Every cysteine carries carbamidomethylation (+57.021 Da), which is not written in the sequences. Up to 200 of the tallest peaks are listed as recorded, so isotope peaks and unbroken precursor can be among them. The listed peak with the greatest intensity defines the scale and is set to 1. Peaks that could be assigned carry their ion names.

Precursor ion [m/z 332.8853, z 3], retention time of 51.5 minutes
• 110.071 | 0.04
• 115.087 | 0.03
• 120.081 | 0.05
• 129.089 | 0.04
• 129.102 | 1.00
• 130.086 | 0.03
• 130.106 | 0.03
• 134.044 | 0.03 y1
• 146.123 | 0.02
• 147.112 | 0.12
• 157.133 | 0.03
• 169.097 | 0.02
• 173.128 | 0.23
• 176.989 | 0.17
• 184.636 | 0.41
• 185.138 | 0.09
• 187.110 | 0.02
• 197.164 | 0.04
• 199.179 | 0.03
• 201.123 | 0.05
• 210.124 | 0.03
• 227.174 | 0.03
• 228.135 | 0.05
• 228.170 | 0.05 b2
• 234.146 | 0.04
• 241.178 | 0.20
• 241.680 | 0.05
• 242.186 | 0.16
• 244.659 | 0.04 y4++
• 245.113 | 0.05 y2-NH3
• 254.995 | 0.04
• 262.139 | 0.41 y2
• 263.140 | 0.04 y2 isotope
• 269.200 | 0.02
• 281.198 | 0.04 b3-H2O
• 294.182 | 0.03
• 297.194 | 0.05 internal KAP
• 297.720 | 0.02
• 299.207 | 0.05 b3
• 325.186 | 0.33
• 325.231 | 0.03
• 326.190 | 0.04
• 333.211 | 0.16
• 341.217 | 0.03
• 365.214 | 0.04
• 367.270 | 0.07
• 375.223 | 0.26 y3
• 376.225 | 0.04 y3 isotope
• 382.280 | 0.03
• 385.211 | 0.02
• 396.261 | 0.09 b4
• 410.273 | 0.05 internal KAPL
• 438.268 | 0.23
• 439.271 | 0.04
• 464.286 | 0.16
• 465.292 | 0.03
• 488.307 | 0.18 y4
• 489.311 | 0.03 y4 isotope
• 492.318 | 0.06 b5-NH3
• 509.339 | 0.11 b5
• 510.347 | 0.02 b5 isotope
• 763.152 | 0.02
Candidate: VKAPLLLKD
Posterior probability: 99%
Chemical formula: C47H85N11O12 | Precursor mass error: -3.9 ppm | Intensity explained: 27% | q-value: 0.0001 | Protein match: protein deglycase (Park7, G3IEU2) | Protein's organism: Cricetulus griseus | Neutral mass: 995.634 Da

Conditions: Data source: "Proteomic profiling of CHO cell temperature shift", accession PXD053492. This sample is of Cricetulus griseus origin. Cleaved with trypsin. Recorded with HCD fragmentation (instrument: Orbitrap Eclipse).